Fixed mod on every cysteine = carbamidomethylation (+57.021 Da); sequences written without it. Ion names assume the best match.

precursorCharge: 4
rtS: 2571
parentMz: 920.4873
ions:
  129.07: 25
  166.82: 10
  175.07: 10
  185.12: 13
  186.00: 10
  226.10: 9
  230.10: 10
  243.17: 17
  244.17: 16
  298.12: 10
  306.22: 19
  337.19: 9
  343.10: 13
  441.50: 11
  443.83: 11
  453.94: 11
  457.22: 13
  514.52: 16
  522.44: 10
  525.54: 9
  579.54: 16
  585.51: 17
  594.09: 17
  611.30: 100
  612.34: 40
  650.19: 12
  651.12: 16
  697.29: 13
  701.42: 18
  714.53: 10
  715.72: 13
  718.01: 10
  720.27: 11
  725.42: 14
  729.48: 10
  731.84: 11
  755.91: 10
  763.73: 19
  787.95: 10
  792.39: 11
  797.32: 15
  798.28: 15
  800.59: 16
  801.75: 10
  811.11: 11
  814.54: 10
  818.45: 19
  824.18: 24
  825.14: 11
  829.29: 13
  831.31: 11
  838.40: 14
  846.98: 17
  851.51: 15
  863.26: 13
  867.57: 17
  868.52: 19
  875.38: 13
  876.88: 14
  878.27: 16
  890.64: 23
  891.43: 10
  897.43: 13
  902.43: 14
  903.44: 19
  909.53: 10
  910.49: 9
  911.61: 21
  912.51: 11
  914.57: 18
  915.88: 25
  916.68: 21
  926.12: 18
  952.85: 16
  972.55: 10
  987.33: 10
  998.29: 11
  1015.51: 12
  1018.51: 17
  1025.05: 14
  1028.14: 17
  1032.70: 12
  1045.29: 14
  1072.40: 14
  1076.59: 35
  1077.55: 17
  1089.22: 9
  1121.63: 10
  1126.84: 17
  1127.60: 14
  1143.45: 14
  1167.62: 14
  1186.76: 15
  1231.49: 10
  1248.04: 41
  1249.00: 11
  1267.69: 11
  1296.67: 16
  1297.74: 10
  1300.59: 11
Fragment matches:
y1+	175.07
y3+	343.10
y4+	457.22
y6+	611.30
y8+	797.32
y13+	1296.67
y18++	926.12
y22++	1126.84
y24++	1248.04
b2++	129.07
b9+	914.57
b10+	1015.51
b14++ or b21+++	714.53
y6+ isotope	612.34
y13+ isotope	1297.74
Putative peptide: KKTADGVTLTGINQTGDQALQNKPSSDLSVPGNPAR [99%]
Modifications: none
Calculated mass: 3677.8973 Da
Mass error: +6.2 ppm
Explained intensity: 23%
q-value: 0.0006
Measured neutral mass: 3677.920 Da
Order not shown by the fragments: T3-L9, G11-I12, N13-Q14, T15-Q18, A19-K23, P24-L28, S29-V30, P31-G32, P34-A35

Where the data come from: Biological source: Sus scrofa domesticus. Recorded for this sample: strain: Duroc; material: seminal plasma extracellular vesicles; method: nano-LC C18, Orbitrap Fusion Lumos, positive mode, data-dependent acquisition. Proteolysis: trypsin. Acquired with HCD fragmentation. The fragment scans are low resolution (about ±0.5 m/z).